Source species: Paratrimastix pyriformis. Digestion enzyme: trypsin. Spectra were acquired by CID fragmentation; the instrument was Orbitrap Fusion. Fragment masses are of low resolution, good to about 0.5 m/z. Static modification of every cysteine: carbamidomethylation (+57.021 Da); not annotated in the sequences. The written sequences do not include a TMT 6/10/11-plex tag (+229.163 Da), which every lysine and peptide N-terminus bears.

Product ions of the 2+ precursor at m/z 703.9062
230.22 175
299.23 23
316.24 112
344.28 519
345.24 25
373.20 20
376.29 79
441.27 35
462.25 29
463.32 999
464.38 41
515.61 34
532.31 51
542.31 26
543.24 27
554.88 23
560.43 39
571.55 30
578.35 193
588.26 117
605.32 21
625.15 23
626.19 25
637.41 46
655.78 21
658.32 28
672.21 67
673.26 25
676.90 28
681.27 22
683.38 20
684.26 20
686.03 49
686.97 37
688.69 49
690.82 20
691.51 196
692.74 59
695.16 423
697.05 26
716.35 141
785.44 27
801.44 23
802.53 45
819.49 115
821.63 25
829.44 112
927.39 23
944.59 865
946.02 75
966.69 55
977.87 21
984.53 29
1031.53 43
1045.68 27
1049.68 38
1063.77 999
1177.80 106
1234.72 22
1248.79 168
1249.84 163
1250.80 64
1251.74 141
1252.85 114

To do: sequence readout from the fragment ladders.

The precursor is at m/z 703.9062, its charge is 2+, and its neutral mass is 1405.798 Da.

y series, C-terminal residue first, counted from water plus a proton (19.018):
y1 376.29: +357.27 = K(+229.16)
y2 463.32: +87.03 = S
y3 578.35: +115.03 = D
y4 691.51: +113.16 = L/I
y5 819.49: +127.98 = Q
y6 966.69: +147.20 = F
y7 1063.77: +97.08 = P
Subtracting the last y ion from MH+: 343.04 = N with the terminal +229.16

b series, N-terminal residue first, counted from a proton (1.007):
b1 344.28: +343.27 = N with the terminal +229.16
b2 441.27: +96.99 = P
b3 588.26: +146.99 = F
b4 716.35: +128.09 = Q
b5 829.44: +113.09 = L/I
b6 944.59: +115.15 = D
b7 1031.53: +86.94 = S
Remaining mass between the last b ion and MH+ - H2O: 357.26 = K(+229.16)

Matched peptide: NPFQLDSK. Calculated mass: 1405.797 Da. The mass differences alone cannot distinguish L from I.

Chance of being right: 0.99
Labelled peaks:
ion	m/z
y(2)	463.32
y(7)	1063.77
b(6)	944.59
b(1)	344.28
precursor-H2O++	695.16
y(4)	691.51
y(3)	578.35
b(4)	716.35
b(3)	588.26
y(5)	819.49
b(5)	829.44
a(1)	316.24
y(1)	376.29
y(6)	966.69
y(7)++	532.31
y(5)-NH3	802.53
b(7)	1031.53
y(2) isotope	464.38
b(2)	441.27
y(7)-H2O	1045.68
b(6)-NH3	927.39